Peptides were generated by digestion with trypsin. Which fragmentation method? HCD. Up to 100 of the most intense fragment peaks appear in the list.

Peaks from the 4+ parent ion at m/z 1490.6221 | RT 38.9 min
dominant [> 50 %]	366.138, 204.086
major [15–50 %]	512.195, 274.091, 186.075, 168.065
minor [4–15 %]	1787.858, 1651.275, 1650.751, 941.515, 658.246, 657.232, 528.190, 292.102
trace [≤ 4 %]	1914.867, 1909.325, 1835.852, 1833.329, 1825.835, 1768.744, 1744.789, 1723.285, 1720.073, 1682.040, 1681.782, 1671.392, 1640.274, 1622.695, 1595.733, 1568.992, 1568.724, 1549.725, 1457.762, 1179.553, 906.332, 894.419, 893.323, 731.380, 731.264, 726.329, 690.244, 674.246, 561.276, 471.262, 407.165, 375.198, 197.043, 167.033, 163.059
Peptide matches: no reliable match